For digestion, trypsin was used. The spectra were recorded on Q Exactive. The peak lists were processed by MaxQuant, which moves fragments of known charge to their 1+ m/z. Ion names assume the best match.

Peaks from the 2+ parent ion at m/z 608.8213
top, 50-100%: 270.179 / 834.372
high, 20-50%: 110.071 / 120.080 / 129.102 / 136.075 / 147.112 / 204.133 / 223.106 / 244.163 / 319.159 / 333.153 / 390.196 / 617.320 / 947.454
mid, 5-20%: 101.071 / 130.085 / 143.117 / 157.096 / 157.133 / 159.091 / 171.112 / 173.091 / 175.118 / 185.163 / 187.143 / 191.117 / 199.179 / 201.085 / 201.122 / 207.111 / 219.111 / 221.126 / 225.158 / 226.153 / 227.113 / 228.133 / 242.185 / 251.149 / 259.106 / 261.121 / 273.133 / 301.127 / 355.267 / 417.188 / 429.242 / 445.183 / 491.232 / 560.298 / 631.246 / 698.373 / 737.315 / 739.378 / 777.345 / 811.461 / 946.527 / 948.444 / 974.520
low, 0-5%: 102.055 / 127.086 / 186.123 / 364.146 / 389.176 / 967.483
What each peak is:
- a2, 129.102
- y1-NH3, 130.085
- GI-CO internal, 143.117
- y1, 147.112
- b2, 157.096
- GI internal, 171.112
- y2-H2O, 186.123
- y2, 204.133
- GGI internal, 228.133
- a3, 242.185
- b3, 270.179
- y3, 319.159
- y8^2, 389.176
- y4, 390.196
- y6, 560.298
- y7, 617.320
- y8, 777.345
- y9, 834.372
- y10, 947.454
Shortlist:
- VGIIGC[Carbamidomethyl]GGIAN[Deamidated]GK (prob. 0.99)
Elemental formula: C51H89N15O17S; Error: -0.1 ppm; Precursor neutral mass: 1215.628 Da